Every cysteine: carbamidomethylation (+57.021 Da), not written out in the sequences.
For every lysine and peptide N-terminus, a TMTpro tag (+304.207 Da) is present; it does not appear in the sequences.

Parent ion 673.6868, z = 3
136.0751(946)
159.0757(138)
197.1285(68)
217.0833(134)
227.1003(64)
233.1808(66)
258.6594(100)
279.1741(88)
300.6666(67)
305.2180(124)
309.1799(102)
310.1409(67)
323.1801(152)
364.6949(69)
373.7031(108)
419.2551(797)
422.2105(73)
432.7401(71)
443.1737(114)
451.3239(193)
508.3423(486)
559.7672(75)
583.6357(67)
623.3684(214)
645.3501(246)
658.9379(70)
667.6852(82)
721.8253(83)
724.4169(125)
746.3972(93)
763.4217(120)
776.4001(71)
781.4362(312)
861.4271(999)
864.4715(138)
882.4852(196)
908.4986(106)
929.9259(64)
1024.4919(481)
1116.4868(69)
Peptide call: NPETDYLTGTDGK [99%]
Formula: C75[13C]14H141N17[15N]4O31 | Theoretical neutral mass: 2018.0453 Da | Precursor error: -3.4 ppm | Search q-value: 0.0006 | From protein: Aconitate hydratase, mitochondrial (ACO2, Q99798) | Protein positions: 508-520 | Protein's organism: Homo sapiens | Neutral mass: 2018.039 Da
Assigned peaks:
| m/z | ion |
|---|---|
| 861.4271 | b5 |
| 136.0751 | immonium Y |
| 419.2551 | b1 |
| 508.3423 | y2 |
| 1024.4919 | b6 |
| 781.4362 | y5 |
| 645.3501 | b3 |
| 623.3684 | y3 |
| 882.4852 | y6 |
| 451.3239 | y1 |
| 159.0757 | int. TG |
| 864.4715 | y6-H2O |
| 217.0833 | int. TD |
| 724.4169 | y4 |
| 763.4217 | y5-H2O |
| 443.1737 | int. PETD |
| 746.3972 | b4 |
| 667.6852 | prec-H2O^3+ |
| 432.7401 | y6-H2O^2+ |

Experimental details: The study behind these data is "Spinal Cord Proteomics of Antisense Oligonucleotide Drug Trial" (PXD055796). The sample comes from Homo sapiens. Conditions of this sample: run type: fraction series; material: spinal cord tissue; extract: high-pH reversed-phase peptide fraction; fraction: 56. Digest: trypsin. The fragmentation method was HCD, and the measurements were made on Orbitrap Astral.